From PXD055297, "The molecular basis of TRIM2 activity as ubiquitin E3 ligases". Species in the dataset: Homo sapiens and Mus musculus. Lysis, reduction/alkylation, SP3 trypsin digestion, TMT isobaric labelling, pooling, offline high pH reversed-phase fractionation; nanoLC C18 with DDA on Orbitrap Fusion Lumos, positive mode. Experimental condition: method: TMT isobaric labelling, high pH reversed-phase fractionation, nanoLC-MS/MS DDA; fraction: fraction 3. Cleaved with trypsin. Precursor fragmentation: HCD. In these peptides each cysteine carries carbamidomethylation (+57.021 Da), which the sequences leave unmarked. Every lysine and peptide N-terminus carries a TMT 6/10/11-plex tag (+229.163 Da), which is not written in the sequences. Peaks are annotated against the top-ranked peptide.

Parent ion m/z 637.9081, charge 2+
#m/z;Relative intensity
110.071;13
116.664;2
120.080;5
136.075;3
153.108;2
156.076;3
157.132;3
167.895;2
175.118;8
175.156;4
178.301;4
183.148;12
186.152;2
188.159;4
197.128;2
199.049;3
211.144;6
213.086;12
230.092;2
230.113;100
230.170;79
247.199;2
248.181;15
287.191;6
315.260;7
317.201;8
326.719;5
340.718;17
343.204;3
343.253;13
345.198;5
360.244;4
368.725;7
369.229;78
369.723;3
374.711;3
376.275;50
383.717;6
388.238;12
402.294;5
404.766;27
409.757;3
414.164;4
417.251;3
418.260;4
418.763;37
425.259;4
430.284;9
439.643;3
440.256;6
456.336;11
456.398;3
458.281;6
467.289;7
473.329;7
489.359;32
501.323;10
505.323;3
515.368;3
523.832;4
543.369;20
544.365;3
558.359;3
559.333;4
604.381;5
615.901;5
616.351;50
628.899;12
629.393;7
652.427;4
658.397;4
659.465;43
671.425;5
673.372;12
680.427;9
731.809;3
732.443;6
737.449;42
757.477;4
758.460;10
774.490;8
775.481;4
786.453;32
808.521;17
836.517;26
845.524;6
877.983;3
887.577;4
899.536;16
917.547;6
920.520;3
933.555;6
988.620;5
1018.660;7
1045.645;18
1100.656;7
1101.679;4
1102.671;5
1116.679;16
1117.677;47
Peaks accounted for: 376.275 y1 +K; 489.359 y2 +L; 659.465 y4 +GI; 774.490 y5 +D; 887.577 y6 +L; 988.620 y7 +T; 287.191 b1 +G; 388.238 b2 +T; 501.323 b3 +L; 616.351 b4 +D; 673.372 b5 +G; 786.453 b6 +I; 899.536 b7 +L; 360.244 a2; 473.329 a3; 758.460 a6; 628.899 prec-H2O^2+; 629.393 prec-NH3^2+; 230.170 intact tag
Proposed peptide: GTLDGILK [0.99]
Modified residues: only the fixed ones | Chemical formula: C52[13C]8H105N11[15N]2O16 | Calculated mass: 1273.8011 Da | Error: +0.4 ppm | From protein: Brain mitochondrial carrier protein 1 (Slc25a14, Q9Z2B2) | Precursor neutral mass: 1273.802 Da